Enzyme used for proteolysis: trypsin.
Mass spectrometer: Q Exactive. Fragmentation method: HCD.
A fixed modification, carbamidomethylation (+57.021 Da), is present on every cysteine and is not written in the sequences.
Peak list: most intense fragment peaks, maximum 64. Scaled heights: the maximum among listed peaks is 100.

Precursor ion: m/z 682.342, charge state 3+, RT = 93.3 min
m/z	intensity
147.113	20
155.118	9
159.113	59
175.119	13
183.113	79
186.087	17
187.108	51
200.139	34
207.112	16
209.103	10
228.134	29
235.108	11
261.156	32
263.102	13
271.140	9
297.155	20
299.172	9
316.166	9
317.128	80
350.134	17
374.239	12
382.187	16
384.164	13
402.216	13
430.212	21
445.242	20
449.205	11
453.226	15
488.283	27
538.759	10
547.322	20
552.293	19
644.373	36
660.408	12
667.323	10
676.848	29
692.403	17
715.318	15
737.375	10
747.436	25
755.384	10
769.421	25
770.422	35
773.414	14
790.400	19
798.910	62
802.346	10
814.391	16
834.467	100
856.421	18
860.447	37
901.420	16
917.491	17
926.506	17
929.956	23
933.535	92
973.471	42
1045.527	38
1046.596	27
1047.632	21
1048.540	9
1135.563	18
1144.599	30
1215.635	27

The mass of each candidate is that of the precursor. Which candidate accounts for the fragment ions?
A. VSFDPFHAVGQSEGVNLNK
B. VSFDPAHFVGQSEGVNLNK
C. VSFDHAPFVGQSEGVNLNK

Pick A, VSFDPFHAVGQSEGVNLNK. A count of matched b and y ions gives 18 for A, 16 for B and 16 for C.

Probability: 0.99
Peak assignments: y1 at 147.113, a2 at 159.113, b2 at 187.108, AVG internal at 228.134, y2 at 261.156, GVN internal at 271.140, b3-H2O at 316.166, SFD internal at 350.134, y3 at 374.239, PFH internal at 382.187, b4 at 449.205, PFHA internal at 453.226, y4 at 488.283, PFHAV internal at 552.293, y6 at 644.373, y13^2 at 676.848, y7 at 773.414, y15-NH3^2 at 790.400, y15^2 at 798.910, y16^2 at 856.421, y8 at 860.447, b8 at 901.420, y17^2 at 929.956, y18^2 at 973.471, y10 at 1045.527, y11 at 1144.599, y12 at 1215.635